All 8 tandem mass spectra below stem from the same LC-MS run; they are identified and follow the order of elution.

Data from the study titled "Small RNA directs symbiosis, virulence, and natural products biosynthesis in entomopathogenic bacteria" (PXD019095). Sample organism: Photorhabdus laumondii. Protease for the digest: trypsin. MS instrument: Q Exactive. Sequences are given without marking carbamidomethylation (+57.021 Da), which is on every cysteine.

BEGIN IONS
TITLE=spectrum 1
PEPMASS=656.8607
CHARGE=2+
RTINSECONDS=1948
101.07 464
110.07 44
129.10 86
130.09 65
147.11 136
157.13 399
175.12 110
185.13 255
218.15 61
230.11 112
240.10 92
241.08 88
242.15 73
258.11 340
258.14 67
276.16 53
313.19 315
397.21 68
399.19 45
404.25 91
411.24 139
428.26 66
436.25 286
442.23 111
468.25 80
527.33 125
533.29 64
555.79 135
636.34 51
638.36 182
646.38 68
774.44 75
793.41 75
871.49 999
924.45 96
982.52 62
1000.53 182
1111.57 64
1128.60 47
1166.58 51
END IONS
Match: ALQEPGALESVAK
ID confidence: 99%
Close rivals: none
Formula: C57H97N15O20
Theoretical neutral mass: 1311.7034 Da
Fragment matches:
immonium Q: 101.07
y(1)-H2O: 129.10
y(1)-NH3: 130.09
y(1): 147.11
a(2): 157.13
b(2): 185.13
y(2): 218.15
int. QE-CO: 230.11
int. QE-H2O: 240.10
int. LQ: 242.15
int. QE: 258.11
int. SVA: 258.14
b(3): 313.19
y(4): 404.25
y(9)(2+): 436.25
b(4): 442.23
int. LQEP: 468.25
y(5): 533.29
y(11)-H2O(2+): 555.79
y(6): 646.38
y(8): 774.44
y(9): 871.49
y(10)-H2O: 982.52
y(10): 1000.53
y(11)-NH3: 1111.57
y(11): 1128.60

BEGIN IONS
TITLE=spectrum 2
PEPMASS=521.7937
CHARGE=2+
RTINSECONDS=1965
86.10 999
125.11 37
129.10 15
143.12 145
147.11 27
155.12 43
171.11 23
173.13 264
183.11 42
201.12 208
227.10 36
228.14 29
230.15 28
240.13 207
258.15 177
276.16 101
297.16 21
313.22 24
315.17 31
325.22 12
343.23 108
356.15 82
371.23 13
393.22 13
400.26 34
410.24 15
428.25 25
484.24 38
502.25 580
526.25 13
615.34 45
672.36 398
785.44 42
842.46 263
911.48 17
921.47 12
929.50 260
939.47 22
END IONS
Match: LSGIGLPEEK
ID confidence: 99%
Close rivals: none
Formula: C46H79N11O16
Theoretical neutral mass: 1041.5706 Da
Fragment matches:
immonium L/I: 86.10
y(1)-H2O: 129.10
int. GI-CO: 143.12
y(1): 147.11
int. GI: 171.11
a(2): 173.13
b(2)-H2O: 183.11
b(2): 201.12
int. PE: 227.10
int. GIG: 228.14
a(3): 230.15
b(3)-H2O: 240.13
b(3): 258.15
y(2): 276.16
int. SGIG: 315.17
a(4): 343.23
int. PEE: 356.15
b(4): 371.23
y(7)(2+): 393.22
a(5): 400.26
b(5)-H2O: 410.24
b(5): 428.25
y(4)-H2O: 484.24
y(4): 502.25
y(5): 615.34
y(6): 672.36
y(7): 785.44
y(8): 842.46
y(9)-H2O: 911.48
y(9): 929.50

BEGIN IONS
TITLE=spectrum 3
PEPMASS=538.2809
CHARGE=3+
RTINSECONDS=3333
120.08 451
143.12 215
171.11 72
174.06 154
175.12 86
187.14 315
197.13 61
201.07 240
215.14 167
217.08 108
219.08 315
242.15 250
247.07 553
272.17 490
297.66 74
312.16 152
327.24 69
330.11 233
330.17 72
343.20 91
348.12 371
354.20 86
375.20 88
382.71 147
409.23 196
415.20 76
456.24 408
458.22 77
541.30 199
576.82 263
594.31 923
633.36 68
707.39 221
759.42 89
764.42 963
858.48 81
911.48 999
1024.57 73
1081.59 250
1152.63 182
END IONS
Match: MDTLAGIFGIGQHPR
ID confidence: 99%
Close rivals: none
Formula: C71H113N21O20S
Theoretical neutral mass: 1611.8191 Da
Fragment matches:
immonium F: 120.08
int. GI-CO: 143.12
int. GI: 171.11
y(1): 175.12
int. TL-CO: 187.14
int. TL-H2O: 197.13
int. TL: 215.14
int. DT: 217.08
a(2): 219.08
int. LAG: 242.15
b(2): 247.07
y(2): 272.17
y(5)(2+): 297.66
int. DTL-H2O: 312.16
b(3)-H2O: 330.11
int. DTL: 330.17
int. TLAG: 343.20
b(3): 348.12
y(6)(2+): 354.20
int. GIFG: 375.20
y(7)(2+): 382.71
y(3): 409.23
y(8)(2+): 456.24
y(10)(2+): 541.30
y(11)(2+): 576.82
y(5): 594.31
y(12)(2+): 633.36
y(6): 707.39
y(7): 764.42
y(8): 911.48
y(9): 1024.57
y(10): 1081.59
y(11): 1152.63

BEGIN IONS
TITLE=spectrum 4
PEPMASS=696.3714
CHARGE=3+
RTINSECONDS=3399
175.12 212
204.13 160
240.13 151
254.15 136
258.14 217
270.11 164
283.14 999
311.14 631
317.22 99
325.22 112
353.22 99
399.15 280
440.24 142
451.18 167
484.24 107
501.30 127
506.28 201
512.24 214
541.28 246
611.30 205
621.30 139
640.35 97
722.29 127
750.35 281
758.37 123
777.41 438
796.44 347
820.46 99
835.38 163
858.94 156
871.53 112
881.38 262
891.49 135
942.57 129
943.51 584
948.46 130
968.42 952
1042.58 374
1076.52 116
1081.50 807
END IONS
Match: VGTLYPGDEIVFVGVTGAHR
ID confidence: 99%
Close rivals: none
Formula: C95H147N25O28
Theoretical neutral mass: 2086.0847 Da
Fragment matches:
y(1): 175.12
b(3)-H2O: 240.13
b(3): 258.14
int. PGD: 270.11
b(4)-H2O: 353.22
int. PGDE: 399.15
y(4): 440.24
int. PGDEI: 512.24
y(5): 541.28
int. PGDEIV: 611.30
y(6): 640.35
y(15)(2+): 777.41
y(8): 796.44
y(16)(2+): 858.94
y(9): 943.51
y(10): 1042.58
Another precursor seems to contribute: FYLSMEDSLMR/2 at m/z 696.32, with b(2) 311.14, y(4) 506.28, y(5) 621.30, y(6) 750.35, y(7) 881.38, y(8) 968.42, y(9) 1081.50

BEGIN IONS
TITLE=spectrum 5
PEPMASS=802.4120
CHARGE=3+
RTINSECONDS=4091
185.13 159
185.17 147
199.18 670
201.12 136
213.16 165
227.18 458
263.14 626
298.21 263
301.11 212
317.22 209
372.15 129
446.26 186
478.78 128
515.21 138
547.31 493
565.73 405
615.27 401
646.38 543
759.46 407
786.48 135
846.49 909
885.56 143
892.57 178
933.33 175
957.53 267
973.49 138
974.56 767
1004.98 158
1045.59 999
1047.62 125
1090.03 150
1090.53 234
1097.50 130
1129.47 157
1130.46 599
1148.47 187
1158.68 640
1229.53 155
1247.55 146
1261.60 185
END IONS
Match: ANDAAGDGTTTATVLAQSIVTEGLK picked at isotope +1
ID confidence: 90%
Close rivals: none
Formula: C100H170N28O40
Theoretical neutral mass: 2403.2129 Da
Fragment matches:
int. LA: 185.13
int. VL-CO: 185.17
int. TV: 201.12
int. VL: 213.16
b(3): 301.11
y(3): 317.22
b(4): 372.15
y(4): 446.26
y(9)-H2O(2+): 478.78
y(5): 547.31
y(6): 646.38
y(7): 759.46
y(8): 846.49
y(9)-NH3: 957.53
y(9): 974.56
y(10): 1045.59
b(13)-H2O: 1129.47
b(13)-NH3: 1130.46
y(11): 1158.68
b(14)-NH3: 1229.53

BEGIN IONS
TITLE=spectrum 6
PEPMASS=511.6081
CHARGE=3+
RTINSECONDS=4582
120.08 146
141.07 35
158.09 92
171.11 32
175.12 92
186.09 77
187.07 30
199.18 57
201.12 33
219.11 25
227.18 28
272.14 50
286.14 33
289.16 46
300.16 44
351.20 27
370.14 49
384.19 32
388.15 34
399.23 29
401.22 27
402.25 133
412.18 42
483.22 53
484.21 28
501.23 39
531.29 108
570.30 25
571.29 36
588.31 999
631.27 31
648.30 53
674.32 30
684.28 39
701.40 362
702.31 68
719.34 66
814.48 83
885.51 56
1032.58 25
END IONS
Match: NADSIFALLGELNR
ID confidence: 99%
Close rivals: none
Formula: C67H109N19O22
Theoretical neutral mass: 1531.7995 Da
Fragment matches:
immonium F: 120.08
a(2): 158.09
int. LG: 171.11
y(1): 175.12
b(2): 186.09
int. AD: 187.07
int. LL-CO: 199.18
int. SI: 201.12
int. FA: 219.11
int. LL: 227.18
y(2)-NH3: 272.14
y(5)-NH3(2+): 286.14
y(2): 289.16
int. LGE: 300.16
y(6)(2+): 351.20
b(4)-H2O: 370.14
b(4): 388.15
y(7)-NH3(2+): 399.23
y(3): 402.25
b(5)-H2O: 483.22
b(5)-NH3: 484.21
b(5): 501.23
y(4): 531.29
y(5)-H2O: 570.30
y(5)-NH3: 571.29
y(5): 588.31
b(6)-NH3: 631.27
b(6): 648.30
y(6): 701.40
b(7)-NH3: 702.31
b(7): 719.34
y(7): 814.48
y(8): 885.51
y(9): 1032.58

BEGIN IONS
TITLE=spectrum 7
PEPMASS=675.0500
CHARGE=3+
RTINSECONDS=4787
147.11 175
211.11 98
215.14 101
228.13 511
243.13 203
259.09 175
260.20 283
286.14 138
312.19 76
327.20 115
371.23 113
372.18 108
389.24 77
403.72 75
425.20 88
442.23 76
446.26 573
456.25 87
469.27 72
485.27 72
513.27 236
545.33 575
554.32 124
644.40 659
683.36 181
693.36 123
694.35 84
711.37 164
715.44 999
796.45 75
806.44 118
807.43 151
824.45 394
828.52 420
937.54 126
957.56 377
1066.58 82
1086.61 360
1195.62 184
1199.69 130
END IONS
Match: LNVDAPTLLEELAVVGEIK
ID confidence: 99%
Close rivals: none
Formula: C91H155N21O30
Theoretical neutral mass: 2022.1249 Da
Fragment matches:
y(1): 147.11
b(2)-NH3: 211.11
int. TL: 215.14
b(2): 228.13
int. LE: 243.13
int. EE: 259.09
y(2): 260.20
int. VDA: 286.14
int. PTL: 312.19
b(3): 327.20
y(3)-H2O: 371.23
int. LEE: 372.18
y(3): 389.24
b(4)-NH3: 425.20
b(4): 442.23
y(4): 446.26
a(5): 485.27
b(5): 513.27
y(5): 545.33
int. PTLLE: 554.32
y(6): 644.40
int. PTLLEE: 683.36
b(7)-H2O: 693.36
b(7)-H2O 13C: 694.35
b(7): 711.37
y(7): 715.44
a(8): 796.45
b(8)-H2O: 806.44
b(8)-NH3: 807.43
b(8): 824.45
y(8): 828.52
b(9): 937.54
y(9): 957.56
b(10): 1066.58
y(10): 1086.61
b(11): 1195.62
y(11): 1199.69

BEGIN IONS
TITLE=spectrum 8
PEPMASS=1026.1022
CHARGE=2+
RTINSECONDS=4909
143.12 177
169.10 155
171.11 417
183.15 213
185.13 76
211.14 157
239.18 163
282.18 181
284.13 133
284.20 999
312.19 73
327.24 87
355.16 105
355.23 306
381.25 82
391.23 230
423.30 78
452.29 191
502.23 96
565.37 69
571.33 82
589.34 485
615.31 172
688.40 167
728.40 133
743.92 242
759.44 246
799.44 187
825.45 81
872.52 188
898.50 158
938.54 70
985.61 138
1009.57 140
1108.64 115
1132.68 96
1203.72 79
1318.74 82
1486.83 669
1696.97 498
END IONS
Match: AVIAPLPADAFLIAVPTPFK
ID confidence: 99%
Close rivals: none
Formula: C101H159N21O24
Theoretical neutral mass: 2050.1867 Da
Fragment matches:
a(2): 143.12
int. AP: 169.10
b(2): 171.11
int. PL-CO: 183.15
int. IA: 185.13
int. PL: 211.14
int. IAP: 282.18
int. PAD: 284.13
b(3): 284.20
a(4): 327.24
int. PADA: 355.16
b(4): 355.23
int. VIAP: 381.25
y(3): 391.23
b(5): 452.29
int. PADAF: 502.23
b(6): 565.37
y(5)-H2O: 571.33
y(5): 589.34
int. PADAFL: 615.31
y(6): 688.40
y(14)(2+): 743.92
y(7): 759.44
y(8): 872.52
y(9): 985.61
y(10): 1132.68
y(11): 1203.72
y(12): 1318.74
y(14): 1486.83
y(16): 1696.97